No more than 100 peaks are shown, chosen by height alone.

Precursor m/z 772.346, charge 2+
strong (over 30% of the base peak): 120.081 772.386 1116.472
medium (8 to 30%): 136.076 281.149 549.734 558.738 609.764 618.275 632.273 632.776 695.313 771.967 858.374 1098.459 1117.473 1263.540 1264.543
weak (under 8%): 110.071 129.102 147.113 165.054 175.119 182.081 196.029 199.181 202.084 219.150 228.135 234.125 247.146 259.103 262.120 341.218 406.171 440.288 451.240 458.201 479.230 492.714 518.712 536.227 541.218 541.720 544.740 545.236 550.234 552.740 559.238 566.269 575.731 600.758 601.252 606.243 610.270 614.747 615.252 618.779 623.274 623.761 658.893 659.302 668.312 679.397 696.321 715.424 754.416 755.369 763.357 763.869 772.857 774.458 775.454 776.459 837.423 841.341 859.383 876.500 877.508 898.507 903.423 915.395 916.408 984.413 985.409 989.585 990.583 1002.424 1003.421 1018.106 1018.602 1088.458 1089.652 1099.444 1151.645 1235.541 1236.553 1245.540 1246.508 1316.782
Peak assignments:
mz,ion
182.08,y1
281.15,y2
228.14,b2
566.27,b5
695.31,b6
858.37,b7
915.40,b8
458.20,b8++
1002.42,b9
1116.47,b10
558.74,b10++
1263.54,b11
632.27,b11++
841.34,b7-NH3
984.41,b9-H2O
492.71,b9-H2O++
1098.46,b10-H2O
1099.44,b10-NH3
549.73,b10-H2O++
1245.54,b11-H2O
1246.51,b11-NH3
623.27,b11-H2O++
623.76,b11-NH3++
1235.54,a11
202.08,SN internal
219.15,FV-CO internal
234.13,NF-CO internal
247.15,FV internal
259.10,GSN internal
262.12,NF internal
406.17,GSNF internal
110.07,immonium H
120.08,immonium F
136.08,immonium Y
550.23,b10-H2O++ 13C
559.24,b10++ 13C
632.78,b11++ 13C
696.32,b6 13C
859.38,b7 13C
985.41,b9-H2O 13C
1003.42,b9 13C
1117.47,b10 13C
1236.55,a11 13C
1264.54,b11 13C
Best candidate: LNNHSEYGSNFVY - 99%
Mods: none
Molecular formula: C69H94N18O23
Calculated mass: 1542.6739 Da
Matched intensity: 57%
Bond coverage: 9 of 12
Protein's organism: Cellulophaga lytica
Neutral mass: 1542.677 Da
Cleavage: one end was not made by the enzyme

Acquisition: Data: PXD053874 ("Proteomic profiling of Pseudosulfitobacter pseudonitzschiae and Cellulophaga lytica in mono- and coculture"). The study covers Cellulophaga lytica and Pseudosulfitobacter pseudonitzschiae. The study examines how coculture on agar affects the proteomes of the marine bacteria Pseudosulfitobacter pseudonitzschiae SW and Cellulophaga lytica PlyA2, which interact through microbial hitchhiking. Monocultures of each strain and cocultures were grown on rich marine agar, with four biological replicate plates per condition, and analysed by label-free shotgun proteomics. Sample conditions: material: cells from agar colonies; medium: RMAR agar (1.2% agar). The proteins underwent trypsin digestion. The instrument in this experiment was Orbitrap Exploris 480; ions were fragmented by HCD.